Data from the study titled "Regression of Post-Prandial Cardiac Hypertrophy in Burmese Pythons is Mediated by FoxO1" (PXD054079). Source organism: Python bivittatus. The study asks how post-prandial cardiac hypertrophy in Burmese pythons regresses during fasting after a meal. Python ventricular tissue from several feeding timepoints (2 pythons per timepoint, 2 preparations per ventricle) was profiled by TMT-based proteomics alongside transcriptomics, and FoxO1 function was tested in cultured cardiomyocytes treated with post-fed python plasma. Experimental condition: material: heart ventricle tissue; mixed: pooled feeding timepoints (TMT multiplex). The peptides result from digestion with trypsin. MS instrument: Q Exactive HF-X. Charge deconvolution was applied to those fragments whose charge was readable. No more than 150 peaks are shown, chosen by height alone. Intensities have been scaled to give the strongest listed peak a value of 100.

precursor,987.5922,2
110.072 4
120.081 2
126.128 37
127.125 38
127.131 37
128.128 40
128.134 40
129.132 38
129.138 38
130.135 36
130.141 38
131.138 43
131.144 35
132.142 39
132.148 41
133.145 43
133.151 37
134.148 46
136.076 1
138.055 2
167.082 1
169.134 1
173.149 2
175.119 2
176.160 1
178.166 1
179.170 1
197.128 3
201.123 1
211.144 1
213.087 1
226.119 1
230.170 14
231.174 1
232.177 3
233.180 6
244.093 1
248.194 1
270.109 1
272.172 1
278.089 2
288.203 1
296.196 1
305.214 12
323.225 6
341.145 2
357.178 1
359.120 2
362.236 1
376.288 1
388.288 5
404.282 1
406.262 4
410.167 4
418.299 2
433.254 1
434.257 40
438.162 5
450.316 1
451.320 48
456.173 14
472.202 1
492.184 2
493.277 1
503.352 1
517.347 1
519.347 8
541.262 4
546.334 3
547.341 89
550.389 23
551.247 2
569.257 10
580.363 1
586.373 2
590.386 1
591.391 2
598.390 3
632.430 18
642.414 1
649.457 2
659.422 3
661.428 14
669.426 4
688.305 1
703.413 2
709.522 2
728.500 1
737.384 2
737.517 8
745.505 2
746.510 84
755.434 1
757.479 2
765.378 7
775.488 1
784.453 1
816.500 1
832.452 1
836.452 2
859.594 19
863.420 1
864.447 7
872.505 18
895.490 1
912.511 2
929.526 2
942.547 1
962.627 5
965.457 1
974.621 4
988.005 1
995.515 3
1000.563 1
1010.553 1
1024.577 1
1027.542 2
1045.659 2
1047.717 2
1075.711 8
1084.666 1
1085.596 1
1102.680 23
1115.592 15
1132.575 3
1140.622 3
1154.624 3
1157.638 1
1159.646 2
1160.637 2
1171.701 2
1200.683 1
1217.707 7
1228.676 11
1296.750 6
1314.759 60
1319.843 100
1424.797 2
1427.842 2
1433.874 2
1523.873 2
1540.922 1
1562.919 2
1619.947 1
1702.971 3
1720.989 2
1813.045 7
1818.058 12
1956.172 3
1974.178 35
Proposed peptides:
* (tmtpro)-ELIPN(deam)GADIPVVK(tmtpro) | 99%
Calculated mass: 1973.1694 Da
Share of listed intensity explained: 78%
Backbone bonds with an ion: 12 of 12
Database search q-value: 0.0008
Protein: HECT-type E3 ubiquitin transferase (LOC103055317, A0A9F2R4T3)
Residues: 117-129
Peak identities: 126.128 [reporter ion] | 127.125 [reporter ion] | 127.131 [reporter ion] | 128.128 [reporter ion] | 128.134 [reporter ion] | 129.132 [reporter ion] | 129.138 [reporter ion] | 130.135 [reporter ion] | 130.141 [reporter ion] | 131.138 [reporter ion] | 131.144 [reporter ion] | 132.142 [reporter ion] | 132.148 [reporter ion] | 133.145 [reporter ion] | 133.151 [reporter ion] | 134.148 [reporter ion] | 169.134 [internal PV-CO] | 197.128 [internal PV] | 211.144 [internal IP] | 213.087 [internal PN(deam)] | 244.093 [internal N(deam)GA] | 270.109 [internal PN(deam)G] | 296.196 [internal PVV] | 305.214 [cleaved tag] | 341.145 [internal PN(deam)GA] | 357.178 [internal GADI] | 359.120 [internal N(deam)GAD] | 406.262 [a1] | 434.257 [b1] | 451.320 [y1] | 456.173 [internal PN(deam)GAD] | 519.347 [a2] | 547.341 [b2] | 550.389 [y2] | 569.257 [internal PN(deam)GADI] | 632.430 [a3] | 642.414 [b3-H2O] | 649.457 [y3] | 728.500 [y4-H2O] | 746.510 [y4] | 757.479 [b4] | 859.594 [y5] | 872.505 [b5] | 929.526 [b6] | 974.621 [y6] | 1000.563 [b7] | 1045.659 [y7] | 1084.666 [y8-H2O] | 1102.680 [y8] | 1115.592 [b8] | 1200.683 [y9-NH3] | 1217.707 [y9] | 1228.676 [b9] | 1296.750 [y10-H2O] | 1314.759 [y10] | 1424.797 [b11] | 1427.842 [y11] | 1523.873 [b12] | 1540.922 [y12] | 1974.178 [precursor]